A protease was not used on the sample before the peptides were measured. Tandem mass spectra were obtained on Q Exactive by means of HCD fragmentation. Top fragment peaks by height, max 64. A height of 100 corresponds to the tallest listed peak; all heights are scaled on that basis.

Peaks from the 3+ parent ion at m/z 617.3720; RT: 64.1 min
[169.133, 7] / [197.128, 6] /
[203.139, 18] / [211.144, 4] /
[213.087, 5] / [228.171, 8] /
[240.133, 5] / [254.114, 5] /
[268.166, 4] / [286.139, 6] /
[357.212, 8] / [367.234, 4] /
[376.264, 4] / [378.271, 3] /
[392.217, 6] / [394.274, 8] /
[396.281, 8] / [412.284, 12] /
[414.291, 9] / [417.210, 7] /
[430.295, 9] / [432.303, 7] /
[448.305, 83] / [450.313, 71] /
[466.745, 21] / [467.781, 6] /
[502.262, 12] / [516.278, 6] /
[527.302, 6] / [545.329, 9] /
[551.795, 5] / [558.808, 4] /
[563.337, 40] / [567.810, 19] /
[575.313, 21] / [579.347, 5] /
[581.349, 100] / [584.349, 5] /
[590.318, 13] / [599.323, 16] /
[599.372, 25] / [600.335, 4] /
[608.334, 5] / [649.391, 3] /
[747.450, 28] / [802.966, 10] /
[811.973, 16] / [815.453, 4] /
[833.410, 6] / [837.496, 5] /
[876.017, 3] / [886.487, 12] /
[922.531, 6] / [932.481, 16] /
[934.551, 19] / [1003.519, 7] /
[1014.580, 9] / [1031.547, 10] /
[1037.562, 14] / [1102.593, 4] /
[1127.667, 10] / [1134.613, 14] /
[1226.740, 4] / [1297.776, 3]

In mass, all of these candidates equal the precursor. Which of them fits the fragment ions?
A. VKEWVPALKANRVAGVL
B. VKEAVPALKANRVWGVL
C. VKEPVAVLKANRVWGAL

C, VKEPVAVLKANRVWGAL. Count the b and y ions that match: 5 for A, 6 for B and 13 for C.

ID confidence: 99%
Annotation: 203.139 y2, 211.144 b2-NH3, 228.171 b2, 268.166 b5-H2O++, 357.212 b3, 584.349 y16+++, 649.391 y12++, 747.450 y14++, 802.966 y15-H2O++, 811.973 y15++, 815.453 y7, 876.017 y16++, 886.487 y8, 1014.580 y9, 1127.667 y10, 1226.740 y11, 1297.776 y12
Likely interfering peptide: VPDTSRIYVAL (2+), giving 197.128 b2, 922.531 y8, 932.481 b8, 1031.547 b9, 1037.562 y9, 1102.593 b10, 1134.613 y10